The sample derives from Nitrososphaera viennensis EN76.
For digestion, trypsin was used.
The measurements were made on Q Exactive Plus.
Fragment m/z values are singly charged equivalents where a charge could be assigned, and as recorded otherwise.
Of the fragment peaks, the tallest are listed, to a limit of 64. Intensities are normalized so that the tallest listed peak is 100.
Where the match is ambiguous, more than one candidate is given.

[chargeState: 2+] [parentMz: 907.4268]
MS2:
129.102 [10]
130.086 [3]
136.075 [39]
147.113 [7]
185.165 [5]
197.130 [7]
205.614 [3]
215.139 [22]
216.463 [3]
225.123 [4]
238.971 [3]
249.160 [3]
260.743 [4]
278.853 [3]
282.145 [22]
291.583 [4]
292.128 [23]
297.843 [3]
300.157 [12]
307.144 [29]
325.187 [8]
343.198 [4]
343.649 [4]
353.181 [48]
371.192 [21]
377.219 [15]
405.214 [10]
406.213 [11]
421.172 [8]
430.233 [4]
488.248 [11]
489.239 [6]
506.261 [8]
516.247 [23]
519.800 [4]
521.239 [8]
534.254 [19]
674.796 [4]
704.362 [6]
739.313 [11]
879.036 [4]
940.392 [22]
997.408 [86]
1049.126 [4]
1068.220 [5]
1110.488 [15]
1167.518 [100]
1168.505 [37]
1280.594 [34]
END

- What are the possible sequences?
  1. EIGAYIGLGGGSSMDVC[Carbamidomethyl]K (prob. 0.99)

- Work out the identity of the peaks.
  1167.518 = y12 | 997.408 = y10 | 353.181 = b4-H2O | 136.075 = immonium Y | 1280.594 = y13 | 307.144 = y2 | 292.128 = internal GAY | 516.247 = b5-H2O | 215.139 = a2 | 940.392 = y9 | 282.145 = b3-H2O | 371.192 = b4 | 534.254 = b5 | 1110.488 = y11 | 300.157 = b3 | 739.313 = y6 | 406.213 = y3 | 129.102 = y1-H2O | 405.214 = internal IGAY | 521.239 = y4 | 506.261 = a5 | 147.113 = y1 | 704.362 = b7 | 225.123 = b2-H2O | 343.198 = a4 | 130.086 = y1-NH3

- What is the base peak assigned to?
  Ion: y12. m/z: 1167.518. Corresponds to the last 12 residues (GLGGGSSMDVCK), charge 1+.

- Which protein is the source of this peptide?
  Putative iron-containing alcohol dehydrogenase (NVIE_027580, A0A060HPH1), residues 75 to 92.